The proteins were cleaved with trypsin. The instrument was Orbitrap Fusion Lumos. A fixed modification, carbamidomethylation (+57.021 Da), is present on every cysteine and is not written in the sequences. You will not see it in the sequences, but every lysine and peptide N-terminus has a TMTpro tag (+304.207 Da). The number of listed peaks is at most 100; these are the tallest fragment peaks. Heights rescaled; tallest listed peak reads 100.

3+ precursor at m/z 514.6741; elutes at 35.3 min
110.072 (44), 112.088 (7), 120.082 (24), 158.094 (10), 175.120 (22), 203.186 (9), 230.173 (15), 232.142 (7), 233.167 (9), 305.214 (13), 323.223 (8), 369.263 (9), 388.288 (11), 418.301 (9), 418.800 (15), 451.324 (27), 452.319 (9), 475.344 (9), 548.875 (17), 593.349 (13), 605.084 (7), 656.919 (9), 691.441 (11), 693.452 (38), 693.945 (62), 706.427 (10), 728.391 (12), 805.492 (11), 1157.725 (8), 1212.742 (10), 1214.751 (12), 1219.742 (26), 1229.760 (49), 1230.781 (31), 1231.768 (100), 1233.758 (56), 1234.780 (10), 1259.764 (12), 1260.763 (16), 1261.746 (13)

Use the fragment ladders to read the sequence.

The 3+ precursor ion, m/z 514.6741, has neutral mass 1541.000 Da.

From the C-terminus, the y series, with water plus one proton (19.018) as its origin:
y1 175.120: +156.102 = R
y2 232.142: +57.022 = G
y 593.349: +361.207 = unidentified residues
y 706.427: +113.078 = L/I
y 805.492: +99.065 = V
Subtract the last y ion from the whole peptide (MH+): 736.52 = K(+304.21) with the terminal +304.21

What the steps support is KVL[gap 361.207]GR; they leave the rest open. L = Leu or Ile.

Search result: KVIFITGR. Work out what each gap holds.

The gap of 361.207 is FIT, calculated 361.200.
The peptide's calculated mass is 1540.995 Da.

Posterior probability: 0.99
Peak labels: 120.082 is immonium F, 175.120 is y1, 548.875 is b4++, 418.800 is b2++, 593.349 is y5, 305.214 is intact tag, 805.492 is y7, 706.427 is y6, 158.094 is y1-NH3, 369.263 is b1++, 475.344 is b3++, 232.142 is y2, 112.088 is immonium R-NH3